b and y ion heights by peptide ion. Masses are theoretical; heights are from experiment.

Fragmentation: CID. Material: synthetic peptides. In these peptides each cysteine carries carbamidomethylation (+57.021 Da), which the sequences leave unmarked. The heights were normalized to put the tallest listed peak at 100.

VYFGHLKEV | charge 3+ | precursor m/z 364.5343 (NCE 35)
118.09 / 1 y1
244.66 / 1 y4 2+
247.13 / 1 y2
263.14 / 11 b2
302.65 / 1 b5 2+
313.19 / 2 y5 2+
341.70 / 4 y6 2+
359.19 / 1 b6 2+
375.22 / 1 y3
410.21 / 1 b3
415.23 / 100 y7 2+
423.24 / 1 b7 2+
467.23 / 1 b4
487.76 / 1 b8 2+
488.31 / 3 y4
496.76 / 49 y8 2+
604.29 / 1 b5
625.37 / 1 y5
682.39 / 1 y6
717.37 / 1 b6
829.46 / 1 y7
845.47 / 1 b7

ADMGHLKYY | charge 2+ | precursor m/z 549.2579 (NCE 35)
182.08 / 10 y1
187.07 / 2 b2
313.14 / 1 b6 2+
318.11 / 1 b3
345.14 / 33 y2
362.19 / 12 y5 2+
375.13 / 2 b4
377.19 / 1 b7 2+
390.71 / 4 y6 2+
456.23 / 100 y7 2+
458.72 / 55 b8 2+
473.24 / 14 y3
512.19 / 14 b5
513.74 / 10 y8 2+
586.32 / 14 y4
625.28 / 26 b6
723.38 / 9 y5
753.37 / 38 b7
780.40 / 13 y6
911.44 / 5 y7
916.43 / 16 b8
1026.47 / 1 y8

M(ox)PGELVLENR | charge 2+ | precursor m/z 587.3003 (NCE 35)
175.12 / 2 y1
245.10 / 23 b2
289.16 / 40 y2
302.12 / 5 b3
372.22 / 2 y6 2+
418.20 / 38 y3
431.16 / 25 b4
465.26 / 1 y8 2+
513.78 / 15 y9 2+
531.29 / 100 y4
544.24 / 37 b5
630.36 / 95 y5
643.31 / 29 b6
743.44 / 69 y6
756.40 / 14 b7
872.48 / 31 y7
885.44 / 18 b8
929.51 / 78 y8
999.48 / 3 b9
1026.56 / 11 y9

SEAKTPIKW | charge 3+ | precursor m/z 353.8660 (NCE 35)
167.10 / 1 y2 2+
205.10 / 3 y1
217.08 / 40 b2
259.13 / 5 b5 2+
272.17 / 19 y4 2+
288.12 / 2 b3
307.66 / 13 b6 2+
322.69 / 6 y5 2+
333.19 / 9 y2
364.20 / 1 b7 2+
386.74 / 2 y6 2+
416.21 / 9 b4
422.26 / 100 y7 2+
428.25 / 1 b8 2+
446.28 / 4 y3
486.78 / 9 y8 2+
517.26 / 6 b5
543.33 / 15 y4
614.31 / 1 b6
644.38 / 3 y5
727.40 / 1 b7

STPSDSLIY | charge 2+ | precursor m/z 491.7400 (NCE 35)
182.08 / 100 y1
286.14 / 1 b3
295.17 / 57 y2
373.17 / 2 b4
408.25 / 8 y3
575.23 / 2 b6
610.31 / 4 y5
688.31 / 26 b7
697.34 / 1 y6
794.39 / 1 y7
801.40 / 69 b8
895.44 / 1 y8

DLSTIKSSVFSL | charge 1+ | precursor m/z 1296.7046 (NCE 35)
366.20 / 1 y3
417.20 / 7 b4
465.27 / 1 y4
530.28 / 28 b5
552.30 / 1 y5
639.33 / 3 y6
658.38 / 16 b6
745.41 / 75 b7
767.43 / 95 y7
832.44 / 47 b8
880.51 / 25 y8
931.51 / 93 b9
981.56 / 21 y9
1068.59 / 33 y10
1078.58 / 92 b10
1165.61 / 84 b11
1181.68 / 100 y11

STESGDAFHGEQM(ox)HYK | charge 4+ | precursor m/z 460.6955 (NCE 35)
147.11 / 2 y1
149.75 / 1 y3 3+
189.09 / 23 b2
224.12 / 1 y3 2+
241.45 / 3 y5 3+
284.46 / 1 y6 3+
297.64 / 1 y4 2+
303.47 / 1 y7 3+
310.18 / 4 y2
318.13 / 2 b3
349.16 / 8 y8 3+
361.67 / 3 y5 2+
398.18 / 3 y9 3+
405.16 / 5 b4
421.86 / 51 y10 3+
426.19 / 4 y6 2+
447.24 / 7 y3
454.70 / 8 y7 2+
479.21 / 25 y12 3+
495.20 / 1 b10 2+
508.22 / 100 y13 3+
510.87 / 1 b14 3+
523.23 / 12 y8 2+
551.23 / 91 y14 3+
565.22 / 9 b15 3+
577.21 / 3 b6
584.91 / 11 y15 3+
594.27 / 2 y4
596.76 / 6 y9 2+
623.75 / 2 b12 2+
632.28 / 9 y10 2+
648.25 / 1 b7
718.31 / 11 y12 2+
722.33 / 1 y5
761.82 / 15 y13 2+
826.34 / 1 y14 2+
847.33 / 1 b15 2+
908.39 / 1 y7
932.37 / 1 b9
1378.58 / 1 y11